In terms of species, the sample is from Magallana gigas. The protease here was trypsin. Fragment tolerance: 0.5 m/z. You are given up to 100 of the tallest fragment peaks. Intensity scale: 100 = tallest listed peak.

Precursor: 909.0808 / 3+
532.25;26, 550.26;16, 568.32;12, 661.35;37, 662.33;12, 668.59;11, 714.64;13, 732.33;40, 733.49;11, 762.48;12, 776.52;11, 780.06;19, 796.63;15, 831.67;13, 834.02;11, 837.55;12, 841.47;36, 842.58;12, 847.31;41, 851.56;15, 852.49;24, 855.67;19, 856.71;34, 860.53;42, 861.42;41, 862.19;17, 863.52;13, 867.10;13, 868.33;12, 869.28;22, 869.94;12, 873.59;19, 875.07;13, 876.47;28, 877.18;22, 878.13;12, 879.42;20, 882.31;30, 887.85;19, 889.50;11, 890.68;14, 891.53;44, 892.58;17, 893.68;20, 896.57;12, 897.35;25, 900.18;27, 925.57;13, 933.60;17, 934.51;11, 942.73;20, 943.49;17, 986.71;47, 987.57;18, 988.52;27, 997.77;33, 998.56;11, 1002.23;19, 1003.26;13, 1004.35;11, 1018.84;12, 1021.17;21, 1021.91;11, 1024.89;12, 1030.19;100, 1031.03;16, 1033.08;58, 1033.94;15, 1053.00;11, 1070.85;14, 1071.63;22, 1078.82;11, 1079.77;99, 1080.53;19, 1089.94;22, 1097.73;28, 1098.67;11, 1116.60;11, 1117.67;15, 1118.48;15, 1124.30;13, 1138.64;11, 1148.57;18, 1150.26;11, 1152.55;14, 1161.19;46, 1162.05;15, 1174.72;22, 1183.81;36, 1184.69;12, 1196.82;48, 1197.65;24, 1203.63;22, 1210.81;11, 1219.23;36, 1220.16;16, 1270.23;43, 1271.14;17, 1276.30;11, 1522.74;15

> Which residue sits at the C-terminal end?
Residue: arginine (R).

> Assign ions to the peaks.
y5 = 532.25, y6 +E = 661.35, y7 +A = 732.33, y8 +Q = 860.53, y9 +Q = 988.52, y11 +GA = 1116.60, y12 +S = 1203.63, y15(2+) +HAF = 780.06, y18(2+) +SYY = 986.71, y19(2+) +S = 1030.19, y20(2+) +V = 1079.77, y21(2+) +Y = 1161.19, y22(2+) +A = 1196.82, y23(2+) +M(ox) = 1270.23, y23(3+) = 847.31, b5 = 568.32, b8 +VSS = 841.47, b13 = 1522.74, b15(2+) +SG = 834.02, b17(2+) +AQ = 933.60, b18(2+) +Q = 997.77, b19(2+) +A = 1033.08, b20(2+) +E = 1097.73, b22(2+) +TA = 1183.81, b23(2+) +A = 1219.23, b24(2+) +N = 1276.30, y6+i = 662.33, y7+i = 733.49, b8+i = 842.58

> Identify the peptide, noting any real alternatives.
SVM(ox)AYVSSYYHAFSGAQQAETAANR
Reliability: 0.99

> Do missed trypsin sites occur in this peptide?
None were missed.

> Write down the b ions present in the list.
b5, b8, b13, b15, b17, b18, b19, b20, b22, b23 and b24.

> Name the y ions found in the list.
y5, y6, y7, y8, y9, y11, y12, y15, y18, y19, y20, y21, y22 and y23.